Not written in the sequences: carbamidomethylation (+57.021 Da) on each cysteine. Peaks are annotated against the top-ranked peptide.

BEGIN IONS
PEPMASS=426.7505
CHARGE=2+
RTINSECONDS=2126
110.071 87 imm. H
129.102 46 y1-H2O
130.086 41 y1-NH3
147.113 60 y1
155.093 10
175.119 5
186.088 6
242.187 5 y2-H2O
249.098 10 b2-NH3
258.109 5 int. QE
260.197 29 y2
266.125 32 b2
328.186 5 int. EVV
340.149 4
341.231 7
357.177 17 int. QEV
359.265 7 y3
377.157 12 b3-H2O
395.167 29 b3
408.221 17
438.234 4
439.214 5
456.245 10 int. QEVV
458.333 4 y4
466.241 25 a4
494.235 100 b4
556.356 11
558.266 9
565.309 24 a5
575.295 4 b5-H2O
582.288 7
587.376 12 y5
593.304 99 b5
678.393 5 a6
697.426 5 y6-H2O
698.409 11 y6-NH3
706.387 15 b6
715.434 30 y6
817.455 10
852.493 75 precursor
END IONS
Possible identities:
1. HQEVVLK 99%
Mods: none | Elemental formula: C38H65N11O11 | Precursor mass error: -0.1 ppm | Intensity explained: 90% | Backbone bonds with an ion: 6 of 6 | Observed mass: 851.486 Da

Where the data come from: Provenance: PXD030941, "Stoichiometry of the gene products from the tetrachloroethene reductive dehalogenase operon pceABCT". Peptides were generated by digestion with trypsin. Recorded on Orbitrap Exploris 480.